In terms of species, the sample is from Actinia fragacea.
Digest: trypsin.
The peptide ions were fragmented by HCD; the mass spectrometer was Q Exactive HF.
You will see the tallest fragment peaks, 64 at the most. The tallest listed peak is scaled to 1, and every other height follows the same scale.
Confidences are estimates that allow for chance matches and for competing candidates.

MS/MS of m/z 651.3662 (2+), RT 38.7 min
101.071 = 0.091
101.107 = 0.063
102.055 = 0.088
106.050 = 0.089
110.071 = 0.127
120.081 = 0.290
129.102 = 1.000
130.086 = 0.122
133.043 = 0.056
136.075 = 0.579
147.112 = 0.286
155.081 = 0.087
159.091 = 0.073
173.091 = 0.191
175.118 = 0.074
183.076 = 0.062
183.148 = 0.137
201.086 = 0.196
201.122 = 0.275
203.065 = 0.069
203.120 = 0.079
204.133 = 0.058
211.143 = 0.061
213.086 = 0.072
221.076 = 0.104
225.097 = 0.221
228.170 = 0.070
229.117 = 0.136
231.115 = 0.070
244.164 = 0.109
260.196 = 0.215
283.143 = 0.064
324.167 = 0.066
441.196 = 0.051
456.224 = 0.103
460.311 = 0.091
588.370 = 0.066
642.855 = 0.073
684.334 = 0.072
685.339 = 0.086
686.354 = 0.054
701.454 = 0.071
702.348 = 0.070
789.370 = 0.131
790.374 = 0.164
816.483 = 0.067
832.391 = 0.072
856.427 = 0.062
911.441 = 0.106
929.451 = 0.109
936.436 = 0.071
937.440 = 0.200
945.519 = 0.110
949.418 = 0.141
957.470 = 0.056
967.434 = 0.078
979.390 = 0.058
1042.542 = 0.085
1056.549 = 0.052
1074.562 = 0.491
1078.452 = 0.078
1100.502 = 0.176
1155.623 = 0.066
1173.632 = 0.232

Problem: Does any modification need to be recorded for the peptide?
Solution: The answer is no.

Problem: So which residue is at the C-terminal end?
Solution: Lysine, symbol K.

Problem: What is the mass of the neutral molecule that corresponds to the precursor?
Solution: (m/z − 1.00728) × 2 = 1300.718 Da.

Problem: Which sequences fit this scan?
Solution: KVEEDIQSILK (almost certain, 99%)

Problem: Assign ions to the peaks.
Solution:
- 101.071: immonium Q
- 101.107: a1
- 102.055: immonium E
- 129.102: y1-H2O
- 130.086: y1-NH3
- 147.112: y1
- 211.143: b2-NH3
- 228.170: b2
- 260.196: y2
- 456.224: b8-H2O²⁺
- 460.311: y4
- 588.370: y5
- 642.855: parent-NH3²⁺
- 701.454: y6
- 816.483: y7
- 911.441: b8-H2O
- 929.451: b8
- 945.519: y8
- 1042.542: b9
- 1056.549: y9-H2O
- 1074.562: y9
- 1155.623: b10
- 1173.632: y10

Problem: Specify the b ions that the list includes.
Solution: b2, b8, b9 and b10.

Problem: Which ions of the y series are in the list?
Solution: y1, y2, y4, y5, y6, y7, y8, y9 and y10.